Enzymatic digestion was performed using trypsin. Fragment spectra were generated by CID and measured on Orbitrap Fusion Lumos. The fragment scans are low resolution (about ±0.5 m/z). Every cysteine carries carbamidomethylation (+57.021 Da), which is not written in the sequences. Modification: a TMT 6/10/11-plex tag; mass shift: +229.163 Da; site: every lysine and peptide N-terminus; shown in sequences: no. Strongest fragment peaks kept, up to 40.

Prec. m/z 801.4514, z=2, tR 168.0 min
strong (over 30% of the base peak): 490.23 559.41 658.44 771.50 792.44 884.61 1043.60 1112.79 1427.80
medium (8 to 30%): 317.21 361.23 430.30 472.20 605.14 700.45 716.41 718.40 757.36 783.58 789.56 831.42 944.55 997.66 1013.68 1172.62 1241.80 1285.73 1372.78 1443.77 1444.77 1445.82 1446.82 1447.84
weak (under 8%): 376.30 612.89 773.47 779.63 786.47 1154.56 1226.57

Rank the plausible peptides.
SIEVLILDEADR, probability 0.99

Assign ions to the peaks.
1112.79 [b8], 490.23 [y4], 1427.80 [b11], 771.50 [b5], 884.61 [b6], 658.44 [b4], 559.41 [b3], 1043.60 [y9], 792.44 [precursor-H2O 2+], 944.55 [y8], 1172.62 [y10], 997.66 [b7], 718.40 [y6], 1285.73 [y11], 1241.80 [b9], 831.42 [y7], 700.45 [y6-H2O], 430.30 [b2], 361.23 [y3], 317.21 [b1], 605.14 [y5], 472.20 [y4-H2O], 1154.56 [y10-H2O]

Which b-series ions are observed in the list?
b1, b2, b3, b4, b5, b6, b7, b8, b9 and b11.